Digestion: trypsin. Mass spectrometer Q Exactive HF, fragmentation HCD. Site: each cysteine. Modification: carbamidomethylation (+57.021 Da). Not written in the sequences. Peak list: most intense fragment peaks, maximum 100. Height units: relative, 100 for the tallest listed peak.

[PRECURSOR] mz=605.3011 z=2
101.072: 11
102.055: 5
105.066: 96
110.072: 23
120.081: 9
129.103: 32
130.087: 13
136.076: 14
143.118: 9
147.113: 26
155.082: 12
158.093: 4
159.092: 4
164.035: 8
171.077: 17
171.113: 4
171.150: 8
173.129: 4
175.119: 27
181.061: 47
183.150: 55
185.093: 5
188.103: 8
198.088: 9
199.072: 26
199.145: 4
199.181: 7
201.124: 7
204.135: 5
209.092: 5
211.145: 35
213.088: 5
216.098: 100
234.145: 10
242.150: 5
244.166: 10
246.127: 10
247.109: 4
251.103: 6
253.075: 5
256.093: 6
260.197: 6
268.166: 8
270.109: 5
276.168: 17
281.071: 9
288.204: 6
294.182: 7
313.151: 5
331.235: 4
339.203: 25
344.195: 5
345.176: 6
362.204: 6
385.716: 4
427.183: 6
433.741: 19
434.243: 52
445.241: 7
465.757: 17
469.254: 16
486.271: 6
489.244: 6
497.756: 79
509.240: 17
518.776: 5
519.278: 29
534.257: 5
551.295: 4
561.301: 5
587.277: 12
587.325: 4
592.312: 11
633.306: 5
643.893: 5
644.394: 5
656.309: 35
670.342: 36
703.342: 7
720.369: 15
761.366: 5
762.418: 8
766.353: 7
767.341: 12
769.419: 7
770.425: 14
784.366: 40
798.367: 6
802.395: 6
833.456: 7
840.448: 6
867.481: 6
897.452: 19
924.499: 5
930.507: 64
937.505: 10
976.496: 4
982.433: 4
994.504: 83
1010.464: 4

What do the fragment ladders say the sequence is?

A neutral mass of 1208.588 Da follows from the precursor at m/z 605.3011 with charge 2+.

y ladder (C-terminus first), start = water + proton (19.018):
y1 147.113: +128.095 = K
y2 234.145: +87.032 = S
y3 362.204: +128.059 = Q
y4 509.240: +147.036 = M(+15.99)
y5 656.309: +147.069 = F
y6 784.366: +128.057 = Q
y7 897.452: +113.086 = L/I
y8 994.504: +97.052 = P
From the last y ion up to MH+: 215.09 = maybe N + T, or Q + S; order not shown

b ladder, starting at 1.007 for a proton, read from the N-terminus:
b2 216.098: +215.091 = maybe N + T, or Q + S; order not shown
b3 313.151: +97.053 = P

Result: <215.091>PLQFM[+15.9949]QSK, incomplete where a mass is shown. Any L could be I.

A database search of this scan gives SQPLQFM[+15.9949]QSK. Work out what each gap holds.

The gap of 215.091 is SQ, calculated 215.091.
Whole peptide: calculated 1208.586 Da, measured 1208.588.

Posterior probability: 0.99
Interpreted peaks: imm Q at 101.072, imm F at 120.081, y1-H2O at 129.103, y1-NH3 at 130.087, y1 at 147.113, a2 at 188.103, b2-H2O at 198.088, b2-NH3 at 199.072, b2 at 216.098, y2 at 234.145, b3 at 313.151, int(QPL) at 339.203, y3-H2O at 344.195, y3-NH3 at 345.176, y3 at 362.204, y4-CH4SO at 445.241, y8-CH4SO^2 at 465.757, int(PLQF) at 486.271, y8-NH3^2 at 489.244, y8^2 at 497.756, y4 at 509.240, y5-CH4SO at 592.312, int(PLQFM[+15.9949]) at 633.306, y5 at 656.309, y6-CH4SO at 720.369, int(PLQFM[+15.9949]Q) at 761.366, y6-H2O at 766.353, y6-NH3 at 767.341, y6 at 784.366, y7-CH4SO at 833.456, y7 at 897.452, y8-CH4SO at 930.507, y8-H2O at 976.496, y8 at 994.504